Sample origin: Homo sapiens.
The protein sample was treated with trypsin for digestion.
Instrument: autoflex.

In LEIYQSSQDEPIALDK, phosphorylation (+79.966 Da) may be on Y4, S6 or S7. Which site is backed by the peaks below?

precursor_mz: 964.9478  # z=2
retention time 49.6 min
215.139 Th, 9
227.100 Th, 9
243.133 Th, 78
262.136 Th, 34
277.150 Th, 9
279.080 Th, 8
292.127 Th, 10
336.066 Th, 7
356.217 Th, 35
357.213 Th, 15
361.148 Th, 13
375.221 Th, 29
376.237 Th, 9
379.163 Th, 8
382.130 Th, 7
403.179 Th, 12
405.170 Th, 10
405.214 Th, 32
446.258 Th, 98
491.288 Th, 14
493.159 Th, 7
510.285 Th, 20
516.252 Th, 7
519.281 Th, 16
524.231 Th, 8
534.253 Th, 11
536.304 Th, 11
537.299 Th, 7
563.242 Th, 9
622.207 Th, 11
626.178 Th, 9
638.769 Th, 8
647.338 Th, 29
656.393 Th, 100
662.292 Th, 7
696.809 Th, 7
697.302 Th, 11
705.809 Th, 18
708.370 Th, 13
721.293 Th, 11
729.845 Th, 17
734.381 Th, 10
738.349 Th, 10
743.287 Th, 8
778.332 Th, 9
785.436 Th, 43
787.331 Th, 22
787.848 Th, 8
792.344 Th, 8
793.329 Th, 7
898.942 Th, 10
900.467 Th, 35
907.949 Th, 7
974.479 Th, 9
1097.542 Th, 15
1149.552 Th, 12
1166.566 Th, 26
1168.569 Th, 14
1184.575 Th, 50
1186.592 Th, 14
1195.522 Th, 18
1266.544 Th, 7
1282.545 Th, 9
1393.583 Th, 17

The modified site is S7, giving LEIYQSS[Phospho]QDEPIALDK. The fragment evidence, b6 at 734.381 and y10 at 1195.522, agrees with S7 but not with S6. When tested against b5 at 647.338, y12^2 at 705.809 and y10 at 1195.522, the placement at S7 holds and the placement at Y4 does not.

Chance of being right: 0.99
Assignments:
- 262.136: y2
- 375.221: y3
- 446.258: y4
- 656.393: y6
- 785.436: y7
- 900.467: y8
- 1195.522: y10
- 1282.545: y11
- 705.809: y12^2
- 787.331: y13^2
- 243.133: b2
- 356.217: b3
- 519.281: b4
- 647.338: b5
- 734.381: b6
- 357.213: y3-H2O
- 1097.542: y10-H3PO4
- 1184.575: y11-H3PO4
- 1393.583: y12-NH3
- 696.809: y12-H2O^2
- 697.302: y12-NH3^2
- 738.349: y13-H3PO4^2
- 778.332: y13-H2O^2
- 215.139: a2
- 491.288: a4
- 227.100: internal EP
- 292.127: internal YQ
- 405.214: internal IYQ
- 534.253: internal EIYQ